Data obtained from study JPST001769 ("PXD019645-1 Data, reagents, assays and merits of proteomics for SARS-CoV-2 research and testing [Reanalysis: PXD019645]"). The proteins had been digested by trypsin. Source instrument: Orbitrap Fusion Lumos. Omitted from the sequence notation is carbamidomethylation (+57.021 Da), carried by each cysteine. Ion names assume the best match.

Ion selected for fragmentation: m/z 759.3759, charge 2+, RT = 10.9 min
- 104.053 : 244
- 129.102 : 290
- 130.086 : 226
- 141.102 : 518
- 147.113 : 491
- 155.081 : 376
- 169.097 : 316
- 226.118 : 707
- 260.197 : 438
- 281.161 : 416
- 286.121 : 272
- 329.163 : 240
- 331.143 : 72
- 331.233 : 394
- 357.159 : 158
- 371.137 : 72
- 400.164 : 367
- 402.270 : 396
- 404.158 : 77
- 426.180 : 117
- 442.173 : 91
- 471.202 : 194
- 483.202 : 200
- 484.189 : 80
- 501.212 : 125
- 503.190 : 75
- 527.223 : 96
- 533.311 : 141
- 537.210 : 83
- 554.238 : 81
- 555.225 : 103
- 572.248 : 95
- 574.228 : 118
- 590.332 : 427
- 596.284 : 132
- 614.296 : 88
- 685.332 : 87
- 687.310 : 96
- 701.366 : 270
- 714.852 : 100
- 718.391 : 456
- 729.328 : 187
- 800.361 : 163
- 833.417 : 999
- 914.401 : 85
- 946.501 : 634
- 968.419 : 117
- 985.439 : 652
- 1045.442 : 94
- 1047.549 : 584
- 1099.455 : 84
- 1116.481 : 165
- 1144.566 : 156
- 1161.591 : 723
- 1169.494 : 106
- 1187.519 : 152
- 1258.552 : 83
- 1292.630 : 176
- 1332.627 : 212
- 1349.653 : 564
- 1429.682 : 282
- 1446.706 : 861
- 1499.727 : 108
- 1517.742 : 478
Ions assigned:
y(1) +K: 147.113
y(2) +L: 260.197
y(3) +A: 331.233
y(4) +A: 402.270
y(5) +M: 533.311
y(6) +G: 590.332
y(7) +Q: 718.391
y(8) +D: 833.417
y(9) +I: 946.501
y(10) +T: 1047.549
y(11) +N: 1161.591
y(12) +M: 1292.630
y(13) +G: 1349.653
y(14) +P: 1446.706
b(2) +AP: 169.097
b(3) +G: 226.118
b(4) +M: 357.159
b(5) +N: 471.202
b(6) +T: 572.248
b(7) +I: 685.332
b(8) +D: 800.361
b(10) +QG: 985.439
b(11) +M: 1116.481
b(12) +A: 1187.519
b(13) +A: 1258.552
y(1)-H2O: 129.102
y(1)-NH3: 130.086
y(7)-NH3: 701.366
y(11)-NH3: 1144.566
y(13)-NH3: 1332.627
y(14)-NH3: 1429.682
y(14)-H2O++: 714.852
b(6)-H2O: 554.238
b(6)-NH3: 555.225
b(10)-NH3: 968.419
b(11)-NH3: 1099.455
a(2): 141.102
a(4): 329.163
precursor: 1517.742
internal PG: 155.081
internal PGM: 286.121
internal GMAA: 331.143
internal PGMN: 400.164
internal GMNT: 404.158
internal PGMNT: 501.212
internal PGMNTI: 614.296
immonium M: 104.053
Plausible peptides: {"APGMNTIDQGMAALK": "99%"}
Precursor error: -0.4 ppm
Intensity explained: 87%
Cleavages seen: 14 of 14
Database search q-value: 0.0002
Measured neutral mass: 1516.737 Da
Order taken from the database: none